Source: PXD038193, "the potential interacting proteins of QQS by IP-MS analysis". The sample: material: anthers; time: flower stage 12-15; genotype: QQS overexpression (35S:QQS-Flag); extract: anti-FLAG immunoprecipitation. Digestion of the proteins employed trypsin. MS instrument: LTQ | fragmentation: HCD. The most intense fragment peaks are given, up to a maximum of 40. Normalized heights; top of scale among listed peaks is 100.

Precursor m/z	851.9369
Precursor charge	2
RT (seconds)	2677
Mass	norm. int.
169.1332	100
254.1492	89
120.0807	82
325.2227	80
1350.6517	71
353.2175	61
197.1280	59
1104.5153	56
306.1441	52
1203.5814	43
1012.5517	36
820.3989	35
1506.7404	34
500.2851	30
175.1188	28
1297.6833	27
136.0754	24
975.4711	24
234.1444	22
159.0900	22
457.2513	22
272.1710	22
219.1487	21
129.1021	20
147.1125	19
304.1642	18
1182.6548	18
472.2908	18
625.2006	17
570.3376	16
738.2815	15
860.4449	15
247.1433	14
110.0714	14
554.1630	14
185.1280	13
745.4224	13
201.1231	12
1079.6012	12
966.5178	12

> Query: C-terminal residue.
R, arginine.

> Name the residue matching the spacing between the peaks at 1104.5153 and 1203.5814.
For a gap of 99.0661, the match is valine (V), with residue mass 99.0684.

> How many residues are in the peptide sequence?
Number of residues: 15.

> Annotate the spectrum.
175.1188 [y1], 745.4224 [y6], 860.4449 [y7], 975.4711 [y8], 1104.5153 [y9], 1203.5814 [y10], 1350.6517 [y11], 1506.7404 [y13], 197.1280 [b2], 254.1492 [b3], 353.2175 [b4], 500.2851 [b5], 169.1332 [a2], 325.2227 [a4], 472.2908 [a5], 219.1487 [internal VF-CO], 247.1433 [internal VF], 304.1642 [internal GVF], 120.0807 [imm F]

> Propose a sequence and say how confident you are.
PVGVFVEDDENTILR
Match probability: 0.99

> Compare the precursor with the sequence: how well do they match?
The mass error is +1.1 ppm, as the calculated m/z is 851.9360.

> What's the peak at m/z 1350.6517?
At m/z 1350.6517 the ion is y11, which denotes the last 11 residues (FVEDDENTILR), charge 1+.

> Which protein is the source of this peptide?
N-(5'-phosphoribosyl)anthranilate isomerase 3, chloroplastic (PAI3, Q8LPI9), residues 121 to 135; it is shared, with other genes numbering 10.